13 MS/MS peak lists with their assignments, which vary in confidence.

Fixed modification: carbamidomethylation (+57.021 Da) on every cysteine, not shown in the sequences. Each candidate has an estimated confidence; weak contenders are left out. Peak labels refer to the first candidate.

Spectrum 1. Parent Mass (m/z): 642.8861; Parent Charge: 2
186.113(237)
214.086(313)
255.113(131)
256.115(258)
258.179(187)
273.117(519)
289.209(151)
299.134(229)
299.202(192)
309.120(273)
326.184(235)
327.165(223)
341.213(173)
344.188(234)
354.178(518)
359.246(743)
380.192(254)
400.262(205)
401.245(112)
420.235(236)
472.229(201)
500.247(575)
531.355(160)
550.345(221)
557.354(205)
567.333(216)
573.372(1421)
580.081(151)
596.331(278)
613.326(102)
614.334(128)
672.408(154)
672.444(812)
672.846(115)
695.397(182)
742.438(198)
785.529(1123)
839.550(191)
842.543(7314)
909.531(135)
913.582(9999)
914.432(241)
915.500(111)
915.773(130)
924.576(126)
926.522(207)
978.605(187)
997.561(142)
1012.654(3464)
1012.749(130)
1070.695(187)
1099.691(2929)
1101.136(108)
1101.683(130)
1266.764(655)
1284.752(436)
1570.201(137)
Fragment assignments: 255.113 -> b3-H2O, 273.117 -> b3, 354.178 -> b4-H2O, 359.246 -> y3, 500.247 -> b6, 550.345 -> y10++, 573.372 -> y4, 613.326 -> b7, 672.444 -> y5, 785.529 -> y6, 842.543 -> y7, 913.582 -> y8, 926.522 -> b9, 997.561 -> b10, 1012.654 -> y9, 1099.691 -> y10
Rank 1: NASVAGLVK(+86.04)ALR, probability 90%
Calculated mass: 1283.7561 Da; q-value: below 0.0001; Observed mass: 1283.758 Da

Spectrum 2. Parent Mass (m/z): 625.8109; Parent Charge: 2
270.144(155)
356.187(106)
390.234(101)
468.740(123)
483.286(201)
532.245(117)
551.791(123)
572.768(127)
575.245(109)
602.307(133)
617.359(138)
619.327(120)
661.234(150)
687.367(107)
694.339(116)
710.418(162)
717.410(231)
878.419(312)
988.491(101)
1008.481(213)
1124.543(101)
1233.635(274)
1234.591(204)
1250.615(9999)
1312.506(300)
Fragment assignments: 717.410 -> y5, 1008.481 -> y7, 1250.615 -> prec
Rank 1: EIMCIQKDK(+86.04), probability 15% or EIMCIQK(+86.04)DK, probability 15% or another sequence or form, probability 70%
The fragments leave the site open.
Observed mass: 1249.607 Da

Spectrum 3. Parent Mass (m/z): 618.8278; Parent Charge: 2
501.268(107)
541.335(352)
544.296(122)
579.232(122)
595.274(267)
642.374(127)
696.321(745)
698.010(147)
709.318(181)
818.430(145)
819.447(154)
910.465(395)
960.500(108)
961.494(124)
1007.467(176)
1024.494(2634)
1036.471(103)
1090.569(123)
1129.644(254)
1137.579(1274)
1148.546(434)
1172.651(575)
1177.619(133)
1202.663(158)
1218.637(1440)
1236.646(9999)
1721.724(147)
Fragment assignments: 541.335 -> b4, 595.274 -> y5, 642.374 -> b5, 696.321 -> y6, 960.500 -> y8-CH4SO, 1007.467 -> y8-NH3, 1024.494 -> y8, 1137.579 -> y9, 1236.646 -> prec
Rank 1: VLNK(+86.04)TM(+15.99)DVSK, probability 90%
Calculated mass: 1235.6431 Da; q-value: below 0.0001; Observed mass: 1235.641 Da

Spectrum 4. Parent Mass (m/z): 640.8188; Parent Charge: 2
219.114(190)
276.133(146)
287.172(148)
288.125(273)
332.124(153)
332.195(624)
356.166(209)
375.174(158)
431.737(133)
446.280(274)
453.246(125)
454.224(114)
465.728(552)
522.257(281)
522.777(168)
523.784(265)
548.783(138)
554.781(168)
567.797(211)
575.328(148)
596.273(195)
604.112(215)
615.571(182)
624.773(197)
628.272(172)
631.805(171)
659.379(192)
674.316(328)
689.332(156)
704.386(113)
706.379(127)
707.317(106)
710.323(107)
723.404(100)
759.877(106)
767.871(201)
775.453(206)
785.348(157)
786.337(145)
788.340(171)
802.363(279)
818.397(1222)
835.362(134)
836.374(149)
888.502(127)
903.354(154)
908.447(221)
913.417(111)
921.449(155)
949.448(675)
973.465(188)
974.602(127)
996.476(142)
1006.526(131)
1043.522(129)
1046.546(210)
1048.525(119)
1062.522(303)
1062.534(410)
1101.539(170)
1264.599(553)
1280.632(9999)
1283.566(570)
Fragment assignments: 219.114 -> b2, 332.195 -> b3, 446.280 -> y3, 631.805 -> prec-H2O++, 707.317 -> b6, 818.397 -> y6, 835.362 -> b7, 949.448 -> y7, 1062.522 -> y8, 1280.632 -> prec
Rank 1: FALMDEQGK(+86.04)R, probability 90%
Calculated mass: 1279.6231 Da; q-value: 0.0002; Observed mass: 1279.623 Da

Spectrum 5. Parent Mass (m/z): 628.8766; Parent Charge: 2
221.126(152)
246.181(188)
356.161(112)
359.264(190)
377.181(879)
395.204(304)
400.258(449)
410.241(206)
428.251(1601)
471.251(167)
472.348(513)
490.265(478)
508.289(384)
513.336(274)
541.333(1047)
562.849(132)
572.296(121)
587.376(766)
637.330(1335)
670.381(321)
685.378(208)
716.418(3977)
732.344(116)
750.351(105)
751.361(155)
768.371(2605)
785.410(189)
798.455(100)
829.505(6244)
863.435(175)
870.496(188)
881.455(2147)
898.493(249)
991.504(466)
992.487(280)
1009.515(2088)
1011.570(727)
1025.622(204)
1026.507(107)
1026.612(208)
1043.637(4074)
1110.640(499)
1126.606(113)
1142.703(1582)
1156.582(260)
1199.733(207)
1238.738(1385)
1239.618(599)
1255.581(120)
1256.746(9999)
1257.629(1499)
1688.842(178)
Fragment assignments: 246.181 -> y2, 359.264 -> y3, 400.258 -> a4, 410.241 -> b4-H2O, 428.251 -> b4, 472.348 -> y4, 513.336 -> a5, 541.333 -> b5, 562.849 -> y9-H2O++, 572.296 -> K(+86.04)LED internal, 587.376 -> y5, 670.381 -> b6, 716.418 -> y6, 768.371 -> b7-NH3, 785.410 -> b7, 829.505 -> y7, 870.496 -> a8, 881.455 -> b8-NH3, 898.493 -> b8, 1011.570 -> b9, 1025.622 -> y8-H2O, 1026.612 -> y8-NH3, 1043.637 -> y8, 1110.640 -> b10, 1142.703 -> y9, 1199.733 -> y10, 1256.746 -> prec
Rank 1: GGVK(+86.04)LEDLIVK, probability 90%
Calculated mass: 1255.7388 Da; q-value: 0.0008; Observed mass: 1255.739 Da

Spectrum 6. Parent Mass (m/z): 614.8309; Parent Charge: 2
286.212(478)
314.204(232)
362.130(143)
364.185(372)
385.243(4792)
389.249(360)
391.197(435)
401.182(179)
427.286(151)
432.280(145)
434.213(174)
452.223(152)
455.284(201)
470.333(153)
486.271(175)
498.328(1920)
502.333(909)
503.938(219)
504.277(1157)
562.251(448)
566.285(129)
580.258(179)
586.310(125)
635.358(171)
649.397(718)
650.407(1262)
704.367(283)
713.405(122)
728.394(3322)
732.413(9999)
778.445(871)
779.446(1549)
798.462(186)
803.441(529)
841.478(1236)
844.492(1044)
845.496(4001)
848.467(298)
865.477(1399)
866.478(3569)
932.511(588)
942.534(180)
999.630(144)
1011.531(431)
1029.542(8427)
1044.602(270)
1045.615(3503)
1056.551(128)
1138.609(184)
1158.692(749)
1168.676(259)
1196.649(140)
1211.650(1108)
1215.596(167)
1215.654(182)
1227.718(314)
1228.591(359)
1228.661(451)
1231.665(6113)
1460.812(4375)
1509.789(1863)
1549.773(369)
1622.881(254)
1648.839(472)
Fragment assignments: 364.185 -> b3, 389.249 -> y2, 502.333 -> y3, 562.251 -> b5-H2O, 580.258 -> b5, 649.397 -> y4, 778.445 -> y5, 865.477 -> y6
Rank 1: SIYSEFLK(+86.04)R, probability 40% or another sequence or form, probability 60%
Observed mass: 1227.647 Da

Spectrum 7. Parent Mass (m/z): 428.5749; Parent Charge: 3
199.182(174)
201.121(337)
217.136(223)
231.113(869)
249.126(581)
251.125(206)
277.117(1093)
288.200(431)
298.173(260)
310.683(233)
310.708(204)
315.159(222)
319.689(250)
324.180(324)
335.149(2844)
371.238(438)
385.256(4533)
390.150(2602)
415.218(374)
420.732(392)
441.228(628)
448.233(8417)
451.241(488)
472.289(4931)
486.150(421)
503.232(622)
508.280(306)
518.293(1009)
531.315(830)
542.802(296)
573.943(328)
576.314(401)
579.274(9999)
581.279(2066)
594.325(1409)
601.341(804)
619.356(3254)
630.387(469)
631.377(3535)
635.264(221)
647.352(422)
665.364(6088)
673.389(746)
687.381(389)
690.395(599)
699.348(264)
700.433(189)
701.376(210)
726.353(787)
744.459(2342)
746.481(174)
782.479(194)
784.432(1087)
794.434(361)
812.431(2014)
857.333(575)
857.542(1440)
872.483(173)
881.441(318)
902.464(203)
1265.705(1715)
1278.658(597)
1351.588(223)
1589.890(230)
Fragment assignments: 288.200 -> y2, 324.180 -> b5-H2O++, 385.256 -> y3, 415.218 -> EK(+86.04)A internal, 441.228 -> b7-H2O++, 472.289 -> y4, 508.280 -> y8-H2O++, 576.314 -> b4-H2O, 594.325 -> b4, 601.341 -> y5-H2O, 619.356 -> y5, 647.352 -> b5-H2O, 665.364 -> b5, 690.395 -> y6, 784.432 -> a6, 812.431 -> b6
Rank 1: IHEK(+86.04)AFSPLR, probability 90%
Calculated mass: 1282.7034 Da; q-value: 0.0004; Observed mass: 1282.703 Da

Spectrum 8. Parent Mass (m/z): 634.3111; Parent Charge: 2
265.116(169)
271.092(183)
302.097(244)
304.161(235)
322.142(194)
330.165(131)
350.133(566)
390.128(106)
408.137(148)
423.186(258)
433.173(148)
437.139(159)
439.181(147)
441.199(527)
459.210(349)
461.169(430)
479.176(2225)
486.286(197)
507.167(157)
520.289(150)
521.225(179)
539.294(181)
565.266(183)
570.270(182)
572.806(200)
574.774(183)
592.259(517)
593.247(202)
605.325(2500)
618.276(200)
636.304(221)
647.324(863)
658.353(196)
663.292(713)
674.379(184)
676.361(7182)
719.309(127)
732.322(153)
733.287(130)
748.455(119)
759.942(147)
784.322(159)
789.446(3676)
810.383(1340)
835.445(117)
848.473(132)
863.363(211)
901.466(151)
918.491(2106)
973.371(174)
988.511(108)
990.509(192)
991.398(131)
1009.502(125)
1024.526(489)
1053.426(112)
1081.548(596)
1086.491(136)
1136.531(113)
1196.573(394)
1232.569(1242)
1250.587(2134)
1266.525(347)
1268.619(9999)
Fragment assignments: 304.161 -> y2, 322.142 -> a3, 350.133 -> b3, 390.128 -> DYE-H2O internal, 408.137 -> DYE internal, 461.169 -> b4-H2O, 479.176 -> b4, 521.225 -> DYEI internal, 592.259 -> b5, 605.325 -> y4, 658.353 -> y5-H2O, 663.292 -> b6, 676.361 -> y5, 732.322 -> b7-H2O, 789.446 -> y6, 901.466 -> y7-NH3, 918.491 -> y7, 1081.548 -> y8, 1196.573 -> y9
Rank 1: ADYEIASK(+86.04)ER, probability 90%
Calculated mass: 1266.6092 Da; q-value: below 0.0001; Observed mass: 1266.608 Da

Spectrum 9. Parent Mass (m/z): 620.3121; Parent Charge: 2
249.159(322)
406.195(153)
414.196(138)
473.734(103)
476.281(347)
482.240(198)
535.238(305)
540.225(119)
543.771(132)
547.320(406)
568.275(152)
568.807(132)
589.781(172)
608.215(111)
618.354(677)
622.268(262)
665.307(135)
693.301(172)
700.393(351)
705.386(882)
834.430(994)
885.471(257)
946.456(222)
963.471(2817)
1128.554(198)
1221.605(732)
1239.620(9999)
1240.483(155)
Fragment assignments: 249.159 -> a2, 406.195 -> b3, 476.281 -> y3, 482.240 -> y8++, 535.238 -> b4, 547.320 -> y4, 618.354 -> y5, 622.268 -> b5, 665.307 -> a6, 693.301 -> b6, 705.386 -> y6, 834.430 -> y7, 963.471 -> y8, 1239.620 -> prec
Rank 1: YIEESAASK(+86.04)R, probability 85% or another sequence or form, probability 15%
Calculated mass: 1238.6143 Da; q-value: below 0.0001; Observed mass: 1238.610 Da

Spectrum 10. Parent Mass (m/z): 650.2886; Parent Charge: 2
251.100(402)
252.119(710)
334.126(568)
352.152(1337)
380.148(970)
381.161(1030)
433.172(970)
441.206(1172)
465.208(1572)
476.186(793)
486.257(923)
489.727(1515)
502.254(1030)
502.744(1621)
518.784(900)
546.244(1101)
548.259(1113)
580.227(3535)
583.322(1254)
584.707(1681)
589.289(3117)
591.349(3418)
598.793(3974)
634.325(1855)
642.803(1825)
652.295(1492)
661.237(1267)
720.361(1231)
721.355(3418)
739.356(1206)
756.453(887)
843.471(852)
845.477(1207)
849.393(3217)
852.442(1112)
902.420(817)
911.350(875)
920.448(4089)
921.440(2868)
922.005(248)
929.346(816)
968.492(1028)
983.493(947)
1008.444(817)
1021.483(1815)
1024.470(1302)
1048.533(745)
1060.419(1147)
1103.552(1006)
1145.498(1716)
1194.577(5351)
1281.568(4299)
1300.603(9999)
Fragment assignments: 251.100 -> a2, 352.152 -> a3, 380.148 -> b3, 433.172 -> b4-H2O, 580.227 -> b5, 720.361 -> y5, 849.393 -> y6, 902.420 -> y7-H2O, 920.448 -> y7, 1021.483 -> y8
Rank 1: DYTAESDEK(+86.04)R, probability 40% or another sequence or form, probability 60%
Observed mass: 1298.563 Da

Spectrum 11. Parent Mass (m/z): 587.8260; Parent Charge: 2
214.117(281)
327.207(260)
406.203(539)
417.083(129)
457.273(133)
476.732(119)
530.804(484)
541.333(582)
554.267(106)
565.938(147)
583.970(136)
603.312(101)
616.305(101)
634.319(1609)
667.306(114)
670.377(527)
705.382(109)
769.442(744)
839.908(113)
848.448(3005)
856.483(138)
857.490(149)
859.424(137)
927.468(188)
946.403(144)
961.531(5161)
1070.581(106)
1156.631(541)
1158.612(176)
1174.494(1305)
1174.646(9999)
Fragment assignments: 214.117 -> b2, 327.207 -> b3, 406.203 -> y4, 530.804 -> y9++, 541.333 -> b4, 616.305 -> y6-H2O, 634.319 -> y6, 670.377 -> b5, 769.442 -> b6, 848.448 -> y7, 856.483 -> b7, 857.490 -> b7 isotope, 961.531 -> y8, 1174.646 -> prec
Rank 1: NVIK(+86.04)EVSGSR, probability 90%
Calculated mass: 1173.6354 Da; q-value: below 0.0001; Observed mass: 1173.637 Da

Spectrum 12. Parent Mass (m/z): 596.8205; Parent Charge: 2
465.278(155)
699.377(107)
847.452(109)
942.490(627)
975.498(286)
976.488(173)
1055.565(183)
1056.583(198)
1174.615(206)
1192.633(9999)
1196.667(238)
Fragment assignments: 465.278 -> b3, 699.377 -> b5, 942.490 -> y7, 975.498 -> b7, 1055.565 -> y8, 1192.633 -> prec
Rank 1: HLK(+86.04)SFFEAK, probability 40% or another sequence or form, probability 60%
Observed mass: 1191.626 Da

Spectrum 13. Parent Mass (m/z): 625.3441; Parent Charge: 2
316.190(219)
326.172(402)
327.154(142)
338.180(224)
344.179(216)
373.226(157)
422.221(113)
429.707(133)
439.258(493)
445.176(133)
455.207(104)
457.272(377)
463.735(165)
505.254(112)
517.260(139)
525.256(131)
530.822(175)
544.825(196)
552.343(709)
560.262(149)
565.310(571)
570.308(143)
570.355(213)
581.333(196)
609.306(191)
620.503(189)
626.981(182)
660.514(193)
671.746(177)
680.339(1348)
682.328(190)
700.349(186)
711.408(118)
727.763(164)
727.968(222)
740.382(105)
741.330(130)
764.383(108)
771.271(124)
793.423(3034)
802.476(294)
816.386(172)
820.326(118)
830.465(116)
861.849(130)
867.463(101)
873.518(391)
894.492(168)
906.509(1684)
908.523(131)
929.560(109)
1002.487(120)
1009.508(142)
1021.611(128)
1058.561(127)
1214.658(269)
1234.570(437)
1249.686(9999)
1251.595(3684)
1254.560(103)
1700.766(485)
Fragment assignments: 316.190 -> a2, 326.172 -> b2-H2O, 327.154 -> b2-NH3, 338.180 -> y2, 344.179 -> b2, 439.258 -> b3-H2O, 457.272 -> b3, 552.343 -> b4-H2O, 565.310 -> y4, 570.355 -> b4, 680.339 -> y5, 793.423 -> y6, 894.492 -> b7-H2O, 906.509 -> y7, 1058.561 -> b8-NH3, 1249.686 -> prec
Rank 1: EK(+86.04)IIDQVYR, probability 90%
Calculated mass: 1248.6714 Da; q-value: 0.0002; Observed mass: 1248.674 Da

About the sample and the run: The sample under study is from Mus musculus. The study asks whether protein lactylation drives the transition from acute kidney injury to chronic kidney disease in mice. Severe and moderate ischemic AKI models (35 or 25 min bilateral renal ischemia) were compared, and the lactylome of kidney tissue was profiled over time after injury. Proteins were cut into peptides with trypsin. Analysis was carried out on timsTOF Pro. These are deconvoluted peaks, so an ion of higher charge, the precursor included, can appear at its 1+ m/z.